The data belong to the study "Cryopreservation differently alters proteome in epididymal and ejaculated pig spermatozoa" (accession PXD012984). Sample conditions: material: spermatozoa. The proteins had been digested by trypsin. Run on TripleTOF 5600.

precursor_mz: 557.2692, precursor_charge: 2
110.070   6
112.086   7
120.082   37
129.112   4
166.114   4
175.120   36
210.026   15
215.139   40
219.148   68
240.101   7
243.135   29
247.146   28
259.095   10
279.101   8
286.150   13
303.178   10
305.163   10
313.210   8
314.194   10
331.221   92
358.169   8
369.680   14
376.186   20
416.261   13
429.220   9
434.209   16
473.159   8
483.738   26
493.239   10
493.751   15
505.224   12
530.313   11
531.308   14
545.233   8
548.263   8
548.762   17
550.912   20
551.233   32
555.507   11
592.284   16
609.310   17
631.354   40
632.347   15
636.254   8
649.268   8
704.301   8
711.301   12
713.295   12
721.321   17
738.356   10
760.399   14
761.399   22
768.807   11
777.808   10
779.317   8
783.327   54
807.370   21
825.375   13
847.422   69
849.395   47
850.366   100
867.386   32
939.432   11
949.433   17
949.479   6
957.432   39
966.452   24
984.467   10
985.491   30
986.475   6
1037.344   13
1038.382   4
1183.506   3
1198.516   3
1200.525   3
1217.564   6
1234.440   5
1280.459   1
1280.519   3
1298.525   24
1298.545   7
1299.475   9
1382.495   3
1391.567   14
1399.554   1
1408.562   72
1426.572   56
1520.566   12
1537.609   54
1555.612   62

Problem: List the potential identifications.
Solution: FVEEYDRR
Est. probability: 99%
Other contenders: none in contention

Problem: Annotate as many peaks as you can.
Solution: 112.086 = imm. R-NH3, 120.082 = imm. F, 129.112 = imm. R, 175.120 = y1, 219.148 = a2, 247.146 = b2, 259.095 = int(EE), 279.101 = int(YD), 305.163 = y4^2, 313.210 = y2-H2O, 314.194 = y2-NH3, 331.221 = y2, 358.169 = b3-H2O, 369.680 = y5^2, 376.186 = b3, 429.220 = y3-NH3, 434.209 = y6^2, 483.738 = y7^2, 505.224 = b4, 548.263 = precursor-H2O^2, 548.762 = precursor-NH3^2, 592.284 = y4-NH3, 609.310 = y4, 721.321 = y5-NH3, 738.356 = y5, 783.327 = b6, 849.395 = y6-H2O, 850.366 = y6-NH3, 867.386 = y6, 939.432 = b7, 949.433 = y7-NH3, 966.452 = y7

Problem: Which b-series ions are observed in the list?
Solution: b2, b3, b4, b6 and b7.

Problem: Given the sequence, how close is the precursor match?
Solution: The deviation from the calculated m/z of 557.2698 is -1.1 ppm.

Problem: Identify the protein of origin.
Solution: Angiotensin-converting enzyme (ACE, F1RRW5), residues 655 to 662 (other genes whose proteins hold it: 9).